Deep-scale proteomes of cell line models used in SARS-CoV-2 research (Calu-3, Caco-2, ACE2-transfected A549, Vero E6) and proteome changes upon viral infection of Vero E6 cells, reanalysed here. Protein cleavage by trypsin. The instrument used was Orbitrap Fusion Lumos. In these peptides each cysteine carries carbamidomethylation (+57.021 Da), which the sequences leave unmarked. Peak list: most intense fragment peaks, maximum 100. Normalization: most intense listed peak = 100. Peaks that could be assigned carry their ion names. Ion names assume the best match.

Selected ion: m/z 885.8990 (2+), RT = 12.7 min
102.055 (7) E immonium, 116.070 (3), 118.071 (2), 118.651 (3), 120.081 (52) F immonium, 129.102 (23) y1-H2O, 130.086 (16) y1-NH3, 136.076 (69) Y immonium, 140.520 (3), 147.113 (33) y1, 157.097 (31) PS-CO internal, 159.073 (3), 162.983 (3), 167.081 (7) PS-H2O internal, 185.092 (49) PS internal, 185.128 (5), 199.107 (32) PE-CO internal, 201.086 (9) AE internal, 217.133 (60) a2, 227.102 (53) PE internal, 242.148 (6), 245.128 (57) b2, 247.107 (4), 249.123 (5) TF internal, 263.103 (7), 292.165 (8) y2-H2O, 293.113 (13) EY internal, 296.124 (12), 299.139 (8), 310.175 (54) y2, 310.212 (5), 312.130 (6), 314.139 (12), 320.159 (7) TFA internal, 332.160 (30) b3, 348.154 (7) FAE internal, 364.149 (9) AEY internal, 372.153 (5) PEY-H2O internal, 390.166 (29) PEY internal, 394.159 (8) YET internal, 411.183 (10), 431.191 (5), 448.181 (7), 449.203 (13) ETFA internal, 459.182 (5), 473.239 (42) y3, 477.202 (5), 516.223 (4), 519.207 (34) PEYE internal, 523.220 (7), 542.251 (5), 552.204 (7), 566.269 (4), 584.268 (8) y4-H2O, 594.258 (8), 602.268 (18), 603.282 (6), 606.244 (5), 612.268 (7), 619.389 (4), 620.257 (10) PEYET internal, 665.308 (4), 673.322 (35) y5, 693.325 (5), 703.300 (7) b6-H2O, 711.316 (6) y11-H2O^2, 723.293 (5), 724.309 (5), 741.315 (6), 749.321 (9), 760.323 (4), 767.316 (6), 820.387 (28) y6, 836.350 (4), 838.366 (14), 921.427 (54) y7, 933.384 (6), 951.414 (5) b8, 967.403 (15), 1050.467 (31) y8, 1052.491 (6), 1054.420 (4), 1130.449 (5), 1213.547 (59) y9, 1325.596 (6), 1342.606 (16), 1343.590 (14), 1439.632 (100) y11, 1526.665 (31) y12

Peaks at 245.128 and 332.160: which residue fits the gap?
Gap of 87.032 observed, consistent with residue mass 87.032 for serine (S).

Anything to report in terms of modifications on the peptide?
The answer is no.

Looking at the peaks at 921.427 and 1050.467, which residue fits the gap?
That is a gap of 129.040, so it matches glutamate (E) (residue mass 129.043).

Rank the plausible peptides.
1. FPSPEYETFAEYYK - 99%

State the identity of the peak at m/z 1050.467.
mz=1050.467; ion=y8; description=the last 8 residues (ETFAEYYK), charge 1+